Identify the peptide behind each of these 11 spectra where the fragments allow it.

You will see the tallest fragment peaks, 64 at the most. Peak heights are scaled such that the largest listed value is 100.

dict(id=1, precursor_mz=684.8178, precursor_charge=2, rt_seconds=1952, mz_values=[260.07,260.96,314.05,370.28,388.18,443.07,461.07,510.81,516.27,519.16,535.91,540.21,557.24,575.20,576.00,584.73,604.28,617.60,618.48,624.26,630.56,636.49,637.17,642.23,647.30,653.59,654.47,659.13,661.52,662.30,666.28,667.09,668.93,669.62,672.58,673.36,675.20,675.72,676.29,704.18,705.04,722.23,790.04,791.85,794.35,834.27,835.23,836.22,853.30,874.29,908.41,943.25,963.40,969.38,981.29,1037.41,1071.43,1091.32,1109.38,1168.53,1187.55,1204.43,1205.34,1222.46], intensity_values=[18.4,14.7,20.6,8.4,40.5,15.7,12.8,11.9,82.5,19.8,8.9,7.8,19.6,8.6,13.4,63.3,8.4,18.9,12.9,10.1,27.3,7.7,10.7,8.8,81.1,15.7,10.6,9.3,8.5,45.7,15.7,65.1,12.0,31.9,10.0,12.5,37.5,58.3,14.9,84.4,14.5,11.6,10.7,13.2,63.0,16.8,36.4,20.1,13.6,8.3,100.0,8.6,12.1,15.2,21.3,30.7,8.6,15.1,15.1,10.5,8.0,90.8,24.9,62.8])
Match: EAMENFMQQLK [very high]
Fragment ions:
y2: 260.07
y3: 388.18
y4: 516.27
y5: 647.30
y6: 794.35
y7: 908.41
y8: 1037.41
y8++: 519.16
y9: 1168.53
y9++: 584.73
b4: 461.07
b5: 575.20
b6: 722.23
b7: 853.30
b8: 981.29
b9: 1109.38
b10: 1222.46
y3-H2O: 370.28
b3-H2O: 314.05
b4-H2O: 443.07
b6-H2O: 704.18
b7-H2O: 835.23
b9-H2O: 1091.32
b10-H2O: 1204.43
prec-H2O++: 675.72
b6-H2O isotope: 705.04
b10-H2O isotope: 1205.34

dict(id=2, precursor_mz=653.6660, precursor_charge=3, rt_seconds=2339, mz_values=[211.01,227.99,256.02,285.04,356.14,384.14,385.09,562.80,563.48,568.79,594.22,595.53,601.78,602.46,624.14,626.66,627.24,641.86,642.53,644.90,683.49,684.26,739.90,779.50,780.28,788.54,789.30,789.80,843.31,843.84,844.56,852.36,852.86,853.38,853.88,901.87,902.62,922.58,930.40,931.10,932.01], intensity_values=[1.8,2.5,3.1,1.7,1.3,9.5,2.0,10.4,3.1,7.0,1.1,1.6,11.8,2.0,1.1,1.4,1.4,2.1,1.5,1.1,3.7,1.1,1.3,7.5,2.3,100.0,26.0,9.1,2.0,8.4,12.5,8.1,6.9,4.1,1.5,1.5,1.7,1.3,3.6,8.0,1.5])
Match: VGVQPILNEHTFCVGMSK [high]
Fragment ions:
y12++: 683.49
y14++: 788.54
y15++: 852.36
y15+++: 568.79
y16+++: 601.78
y17++: 930.40
b3: 256.02
b4: 384.14
y14-H2O++: 779.50
y15-H2O++: 843.31
y15-H2O+++: 562.80
b4 isotope: 385.09

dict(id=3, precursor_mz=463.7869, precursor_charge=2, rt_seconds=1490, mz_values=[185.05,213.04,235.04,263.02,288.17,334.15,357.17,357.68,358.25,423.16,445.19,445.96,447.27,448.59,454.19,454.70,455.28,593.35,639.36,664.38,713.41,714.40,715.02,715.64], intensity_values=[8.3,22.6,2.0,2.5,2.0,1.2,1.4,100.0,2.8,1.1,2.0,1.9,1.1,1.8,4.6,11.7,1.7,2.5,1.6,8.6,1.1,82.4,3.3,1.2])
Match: IVPLTDLR [low]
Fragment ions:
y2: 288.17
y6: 714.40
y6++: 357.68
b2: 213.04
b6: 639.36
a2: 185.05
prec-H2O++: 454.70

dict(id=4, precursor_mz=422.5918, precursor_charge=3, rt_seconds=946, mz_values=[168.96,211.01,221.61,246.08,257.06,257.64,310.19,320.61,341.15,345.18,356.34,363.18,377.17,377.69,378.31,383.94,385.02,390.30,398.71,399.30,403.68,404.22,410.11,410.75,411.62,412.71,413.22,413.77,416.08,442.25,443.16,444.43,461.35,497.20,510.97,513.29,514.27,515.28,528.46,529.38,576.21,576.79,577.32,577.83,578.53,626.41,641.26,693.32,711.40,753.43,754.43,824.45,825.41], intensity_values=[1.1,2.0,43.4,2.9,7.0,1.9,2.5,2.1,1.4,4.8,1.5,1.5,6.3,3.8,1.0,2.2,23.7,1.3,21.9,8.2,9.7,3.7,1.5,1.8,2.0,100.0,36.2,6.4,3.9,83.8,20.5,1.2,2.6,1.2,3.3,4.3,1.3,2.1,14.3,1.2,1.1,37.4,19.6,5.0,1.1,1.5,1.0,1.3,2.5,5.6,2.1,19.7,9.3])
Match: IPVKSDIAPVAR [very high]
Fragment ions:
y2: 246.08
y3: 345.18
y4: 442.25
y4++: 221.61
y5: 513.29
y5++: 257.06
y6: 626.41
y10++: 528.46
y11++: 576.79
y11+++: 385.02
b3: 310.19
b6++: 320.61
b7: 753.43
b7++: 377.17
b8: 824.45
b8++: 412.71
b9++: 461.35
b10++: 510.97
b8-H2O++: 403.68
y4 isotope: 443.16
y5 isotope: 514.27
b7 isotope: 754.43
b8 isotope: 825.41

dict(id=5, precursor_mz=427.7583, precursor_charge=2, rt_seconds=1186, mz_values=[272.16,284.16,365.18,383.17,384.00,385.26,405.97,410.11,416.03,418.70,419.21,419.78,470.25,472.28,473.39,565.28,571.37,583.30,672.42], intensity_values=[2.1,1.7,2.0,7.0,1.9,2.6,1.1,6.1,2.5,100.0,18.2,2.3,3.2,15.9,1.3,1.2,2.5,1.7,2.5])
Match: LIGTPTPR [very low]; else LEQVLPR [very low]; else LLDQLPR [very low]; else GLLVPEAR [very low]
The evidence is split between these peptides.
Fragment ions for the leading candidate:
y2: 272.16
y4: 470.25
y5: 571.37
b3: 284.16
b4: 385.26
b6: 583.30
b6-H2O: 565.28
prec-H2O++: 418.70

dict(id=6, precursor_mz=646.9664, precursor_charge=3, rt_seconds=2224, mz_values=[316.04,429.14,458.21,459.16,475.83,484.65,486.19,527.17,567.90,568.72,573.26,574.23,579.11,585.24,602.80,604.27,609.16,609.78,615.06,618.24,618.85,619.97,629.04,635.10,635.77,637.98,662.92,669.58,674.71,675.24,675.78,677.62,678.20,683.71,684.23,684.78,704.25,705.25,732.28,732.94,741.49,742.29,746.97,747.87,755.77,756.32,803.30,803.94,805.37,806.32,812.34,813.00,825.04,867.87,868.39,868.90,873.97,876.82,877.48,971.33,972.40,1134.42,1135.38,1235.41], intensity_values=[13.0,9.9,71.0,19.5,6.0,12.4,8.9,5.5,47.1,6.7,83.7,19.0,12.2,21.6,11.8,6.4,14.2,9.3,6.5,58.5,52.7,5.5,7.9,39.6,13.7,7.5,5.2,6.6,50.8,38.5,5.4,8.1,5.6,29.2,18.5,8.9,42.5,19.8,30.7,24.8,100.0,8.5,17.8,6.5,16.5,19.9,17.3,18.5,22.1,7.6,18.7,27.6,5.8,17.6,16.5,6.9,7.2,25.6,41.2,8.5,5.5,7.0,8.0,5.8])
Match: DAEIRPWCYTMDPSVR [very high]
Fragment ions:
y4: 458.21
y5: 573.26
y6: 704.25
y7: 805.37
y8++: 484.65
y11++: 677.62
y12++: 756.32
y13++: 812.34
y14++: 876.82
b3: 316.04
b4: 429.14
b5: 585.24
b7: 868.39
b8: 971.33
b8++: 486.19
b9: 1134.42
b9++: 567.90
b10: 1235.41
b10++: 618.24
b11++: 683.71
b12++: 741.49
y8-H2O++: 475.83
y9-H2O++: 527.17
y12-H2O++: 746.97
y13-H2O++: 803.30
y14-H2O++: 867.87
b11-H2O++: 674.71
b12-H2O++: 732.28
b15-H2O++: 873.97
y4 isotope: 459.16
y5 isotope: 574.23
y6 isotope: 705.25
y7 isotope: 806.32
b8 isotope: 972.40

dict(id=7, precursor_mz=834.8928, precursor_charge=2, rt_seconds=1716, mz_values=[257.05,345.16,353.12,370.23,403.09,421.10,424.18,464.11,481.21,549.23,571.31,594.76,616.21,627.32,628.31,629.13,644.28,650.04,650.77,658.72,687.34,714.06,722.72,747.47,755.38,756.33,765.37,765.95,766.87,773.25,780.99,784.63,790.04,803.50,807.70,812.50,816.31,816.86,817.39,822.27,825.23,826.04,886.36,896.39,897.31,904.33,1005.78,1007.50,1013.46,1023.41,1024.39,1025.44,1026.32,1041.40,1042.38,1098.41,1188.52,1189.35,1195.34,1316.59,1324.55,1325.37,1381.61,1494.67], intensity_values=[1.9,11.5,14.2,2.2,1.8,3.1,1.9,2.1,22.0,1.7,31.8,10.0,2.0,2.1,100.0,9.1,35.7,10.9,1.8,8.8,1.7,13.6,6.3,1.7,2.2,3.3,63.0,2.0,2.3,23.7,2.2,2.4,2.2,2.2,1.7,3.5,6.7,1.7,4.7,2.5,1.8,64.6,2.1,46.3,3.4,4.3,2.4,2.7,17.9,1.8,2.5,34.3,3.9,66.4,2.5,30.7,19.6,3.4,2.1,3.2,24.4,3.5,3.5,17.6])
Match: no reliable match

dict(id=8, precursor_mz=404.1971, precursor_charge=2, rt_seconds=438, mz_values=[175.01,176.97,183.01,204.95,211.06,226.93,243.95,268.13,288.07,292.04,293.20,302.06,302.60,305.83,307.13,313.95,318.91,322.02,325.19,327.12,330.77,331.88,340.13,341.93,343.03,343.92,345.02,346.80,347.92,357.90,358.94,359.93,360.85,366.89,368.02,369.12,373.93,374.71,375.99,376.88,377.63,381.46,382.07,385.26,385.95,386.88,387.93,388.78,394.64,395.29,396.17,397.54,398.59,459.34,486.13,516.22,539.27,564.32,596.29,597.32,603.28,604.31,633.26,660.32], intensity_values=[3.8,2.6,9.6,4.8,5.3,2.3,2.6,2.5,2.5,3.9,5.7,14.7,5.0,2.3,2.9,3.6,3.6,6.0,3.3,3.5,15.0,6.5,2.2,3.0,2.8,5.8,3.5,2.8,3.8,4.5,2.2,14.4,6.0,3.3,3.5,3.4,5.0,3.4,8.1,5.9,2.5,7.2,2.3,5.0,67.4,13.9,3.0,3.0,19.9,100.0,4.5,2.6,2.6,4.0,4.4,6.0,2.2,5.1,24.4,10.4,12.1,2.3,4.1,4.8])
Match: FGSGHFR [very high]
Fragment ions:
y1: 175.01
y3: 459.34
y4: 516.22
y5: 603.28
y5++: 302.06
y6: 660.32
y6++: 330.77
b3: 292.04
b5: 486.13
b6: 633.26
prec-H2O++: 395.29
y5 isotope: 604.31

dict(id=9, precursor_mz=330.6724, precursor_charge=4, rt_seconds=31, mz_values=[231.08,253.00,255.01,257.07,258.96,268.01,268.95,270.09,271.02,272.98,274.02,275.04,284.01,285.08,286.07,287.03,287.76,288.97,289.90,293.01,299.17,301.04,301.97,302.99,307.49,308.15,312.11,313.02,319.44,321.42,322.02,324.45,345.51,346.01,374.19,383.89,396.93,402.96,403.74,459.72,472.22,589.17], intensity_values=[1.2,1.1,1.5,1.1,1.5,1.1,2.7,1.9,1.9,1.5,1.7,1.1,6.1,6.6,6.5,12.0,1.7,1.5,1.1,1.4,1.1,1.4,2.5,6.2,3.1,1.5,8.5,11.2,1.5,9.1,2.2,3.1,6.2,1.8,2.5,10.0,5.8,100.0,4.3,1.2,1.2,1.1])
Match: QQQKFEENLR [low]
Fragment ions: no ion series assigned

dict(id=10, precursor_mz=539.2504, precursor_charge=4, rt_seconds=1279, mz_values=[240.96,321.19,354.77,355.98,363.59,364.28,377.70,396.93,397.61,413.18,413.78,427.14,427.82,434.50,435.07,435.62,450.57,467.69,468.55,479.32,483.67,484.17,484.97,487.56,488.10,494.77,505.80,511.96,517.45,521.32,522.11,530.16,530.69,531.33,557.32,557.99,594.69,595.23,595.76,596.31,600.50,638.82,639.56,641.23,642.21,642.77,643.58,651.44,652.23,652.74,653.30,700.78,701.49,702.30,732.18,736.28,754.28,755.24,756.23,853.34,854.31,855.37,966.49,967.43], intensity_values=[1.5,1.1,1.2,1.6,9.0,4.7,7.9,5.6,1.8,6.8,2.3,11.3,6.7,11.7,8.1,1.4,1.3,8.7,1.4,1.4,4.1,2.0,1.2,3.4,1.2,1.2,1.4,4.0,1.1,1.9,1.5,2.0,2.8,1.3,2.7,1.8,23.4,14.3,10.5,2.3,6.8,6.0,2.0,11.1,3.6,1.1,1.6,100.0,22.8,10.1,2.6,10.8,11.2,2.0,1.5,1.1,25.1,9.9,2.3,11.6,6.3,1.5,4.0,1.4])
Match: no reliable match

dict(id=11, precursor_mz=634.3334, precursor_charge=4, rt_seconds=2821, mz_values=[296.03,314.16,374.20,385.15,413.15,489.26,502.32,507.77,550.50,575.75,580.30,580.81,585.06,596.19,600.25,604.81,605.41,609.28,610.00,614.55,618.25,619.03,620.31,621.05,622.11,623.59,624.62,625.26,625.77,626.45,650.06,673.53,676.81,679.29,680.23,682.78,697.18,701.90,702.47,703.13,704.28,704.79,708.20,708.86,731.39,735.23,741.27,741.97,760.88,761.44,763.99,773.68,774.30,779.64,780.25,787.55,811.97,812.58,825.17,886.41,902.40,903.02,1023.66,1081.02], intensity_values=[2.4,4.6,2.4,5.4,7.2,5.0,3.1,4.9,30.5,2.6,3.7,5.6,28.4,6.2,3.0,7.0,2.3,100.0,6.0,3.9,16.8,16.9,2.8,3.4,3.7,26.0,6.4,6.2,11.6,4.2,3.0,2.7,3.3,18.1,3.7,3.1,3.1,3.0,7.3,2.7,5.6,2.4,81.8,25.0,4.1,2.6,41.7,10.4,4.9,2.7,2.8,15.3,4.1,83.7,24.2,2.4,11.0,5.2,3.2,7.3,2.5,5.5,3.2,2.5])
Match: none found

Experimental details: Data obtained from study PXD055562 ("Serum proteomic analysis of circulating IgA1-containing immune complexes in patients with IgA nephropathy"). The sample was taken from Homo sapiens. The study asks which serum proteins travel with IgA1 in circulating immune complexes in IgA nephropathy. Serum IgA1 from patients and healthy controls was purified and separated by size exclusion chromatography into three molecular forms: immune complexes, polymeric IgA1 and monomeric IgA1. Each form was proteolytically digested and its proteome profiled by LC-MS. Digested with trypsin. The spectra were recorded on LTQ Orbitrap Velos. The fragment scans are low resolution (about ±0.5 m/z).